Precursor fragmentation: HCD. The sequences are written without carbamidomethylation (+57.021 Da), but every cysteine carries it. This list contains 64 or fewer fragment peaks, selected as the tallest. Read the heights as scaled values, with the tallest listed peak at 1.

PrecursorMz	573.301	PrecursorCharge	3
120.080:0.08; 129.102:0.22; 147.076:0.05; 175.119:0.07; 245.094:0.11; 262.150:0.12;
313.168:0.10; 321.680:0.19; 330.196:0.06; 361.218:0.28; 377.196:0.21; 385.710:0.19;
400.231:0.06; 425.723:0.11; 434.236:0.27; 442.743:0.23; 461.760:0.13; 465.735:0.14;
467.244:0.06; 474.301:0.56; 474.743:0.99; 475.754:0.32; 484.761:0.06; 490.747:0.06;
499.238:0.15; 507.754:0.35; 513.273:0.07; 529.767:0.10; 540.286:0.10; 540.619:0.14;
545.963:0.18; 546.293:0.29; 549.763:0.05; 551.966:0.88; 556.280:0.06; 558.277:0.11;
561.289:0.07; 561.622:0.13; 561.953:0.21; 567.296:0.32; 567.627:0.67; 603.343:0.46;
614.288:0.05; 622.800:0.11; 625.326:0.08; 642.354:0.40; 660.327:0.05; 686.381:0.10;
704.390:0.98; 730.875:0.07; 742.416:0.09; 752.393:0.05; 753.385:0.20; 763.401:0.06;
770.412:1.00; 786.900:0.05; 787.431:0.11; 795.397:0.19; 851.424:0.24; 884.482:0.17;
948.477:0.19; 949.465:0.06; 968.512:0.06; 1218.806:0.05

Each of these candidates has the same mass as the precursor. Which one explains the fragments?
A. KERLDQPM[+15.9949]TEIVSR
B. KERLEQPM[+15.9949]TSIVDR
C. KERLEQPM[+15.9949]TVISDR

The answer is A.

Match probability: 99%
Marked peaks: 770.41: b6; 474.74: y8^2; 704.39: y6; 551.97: p-CH4SO^3; 567.63: p-NH3^3; 474.30: y4; 603.34: y5; 642.35: b5; 507.75: b8^2; 567.30: p-H2O^3; 361.22: y3; 434.24: b7^2; 851.42: y7; 442.74: y8-CH4SO^2; 377.20: b6-NH3^2; 753.39: b6-NH3; 795.40: y13^2; 948.48: y8; 385.71: b6^2; 321.68: b5^2; 884.48: y8-CH4SO; 499.24: b8-NH3^2; 465.74: y8-H2O^2; 262.15: y2; 245.09: internal PM[+15.9949]; 558.28: b9^2; 425.72: b7-NH3^2; 787.43: y7-CH4SO; 622.80: b10^2; 529.77: y9-H2O^2; 686.38: y6-H2O; 313.17: b5-NH3^2; 742.42: a6; 625.33: b5-NH3; 513.27: internal RLDQ; 175.12: y1; 730.88: y12^2; 763.40: y13-CH4SO^2; 614.29: b10-NH3^2; 549.76: b9-NH3^2